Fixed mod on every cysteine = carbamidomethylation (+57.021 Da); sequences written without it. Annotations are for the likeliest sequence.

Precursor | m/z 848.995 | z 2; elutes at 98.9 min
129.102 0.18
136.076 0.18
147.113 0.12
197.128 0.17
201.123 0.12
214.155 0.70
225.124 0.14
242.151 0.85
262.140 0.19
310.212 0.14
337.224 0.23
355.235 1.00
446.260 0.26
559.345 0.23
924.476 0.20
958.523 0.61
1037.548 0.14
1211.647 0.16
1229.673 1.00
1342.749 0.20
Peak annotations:
- 147.113: y1
- 262.140: y2
- 446.260: y4
- 559.345: y5
- 958.523: y9
- 1229.673: y12
- 1342.749: y13
- 242.151: b2
- 355.235: b3
- 129.102: y1-H2O
- 225.124: b2-NH3
- 337.224: b3-H2O
- 214.155: a2
Best hit: QLLIGTIGDQVLALDK, 99%
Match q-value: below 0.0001; From protein: ER membrane protein complex subunit 1 (A0A3Q7HWY2); Residues: 862-877; Protein's organism: Solanum lycopersicum; Order not shown by the fragments: Q1-L2, G5-I7, G8-V11, A13-L14

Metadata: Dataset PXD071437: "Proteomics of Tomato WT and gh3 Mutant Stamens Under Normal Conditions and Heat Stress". The sample was sourced from Solanum lycopersicum. Sample conditions: strain: Micro-Tom; material: stamens from 10 mm floral buds. The enzyme used for digestion was trypsin. The peptides were measured on Q Exactive.